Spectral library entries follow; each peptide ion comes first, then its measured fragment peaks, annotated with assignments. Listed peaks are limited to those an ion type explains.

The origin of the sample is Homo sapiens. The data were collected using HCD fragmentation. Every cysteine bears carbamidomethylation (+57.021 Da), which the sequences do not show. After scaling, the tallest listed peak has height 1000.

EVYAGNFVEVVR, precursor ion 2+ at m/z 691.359
ion 120.081: 47 "imm. F"
ion 136.075: 947 "imm. Y"
ion 158.092: 15 "y1-NH3"
ion 172.072: 24 "int GN"
ion 175.119: 163 "y1"
ion 201.123: 640 "a2"
ion 207.112: 198 "int YA-CO"
ion 211.107: 101 "b2-H2O"
ion 229.118: 355 "b2"
ion 235.107: 132 "int YA"
ion 235.143: 34 "int VY-CO"
ion 243.108: 40 "int AGN"
ion 257.160: 31 "y2-NH3"
ion 263.139: 17 "int VY"
ion 274.187: 94 "y2"
ion 292.129: 39 "int YAG"
ion 319.138: 38 "int GNF"
ion 373.255: 137 "y3"
ion 374.170: 254 "b3-H2O"
ion 376.186: 21 "int FVE"
ion 390.175: 20 "int AGNF"
ion 392.181: 92 "b3"
ion 406.171: 40 "int YAGN"
ion 418.209: 16 "int GNFV"
ion 445.206: 53 "b4-H2O"
ion 484.284: 21 "y4-H2O"
ion 485.272: 14 "y4-NH3"
ion 502.229: 30 "b5-H2O"
ion 502.297: 259 "y4"
ion 601.366: 338 "y5"
ion 748.433: 289 "y6"
ion 763.339: 51 "b7-H2O"
ion 845.452: 32 "y7-NH3"
ion 862.476: 233 "y7"
ion 902.471: 99 "y8-NH3"
ion 919.497: 1000 "y8"
ion 973.511: 57 "y9-NH3"
ion 990.535: 688 "y9"
ion 1136.572: 31 "y10-NH3"
ion 1153.598: 557 "y10"
Certainty: 0.99

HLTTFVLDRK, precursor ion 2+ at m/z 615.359
ion 110.073: 411 "imm. H"
ion 120.082: 54 "imm. F"
ion 129.104: 99 "y1-H2O"
ion 147.114: 32 "y1"
ion 215.141: 28 "int LT"
ion 223.157: 648 "a2"
ion 251.152: 1000 "b2"
ion 303.217: 183 "y2"
ion 352.202: 83 "b3"
ion 418.244: 25 "y3"
ion 435.241: 25 "b4-H2O"
ion 531.331: 50 "y4"
ion 542.306: 97 "b9(2+)"
ion 600.316: 29 "b5"
ion 606.354: 252 "parent-H2O(2+)"
ion 630.401: 71 "y5"
ion 777.471: 88 "y6"
ion 878.519: 187 "y7"
ion 927.503: 45 "b8"
ion 961.555: 116 "y8-H2O"
ion 962.546: 91 "y8-NH3"
ion 979.566: 993 "y8"
ion 1074.643: 27 "y9-H2O"
ion 1092.650: 218 "y9"
Certainty: 0.99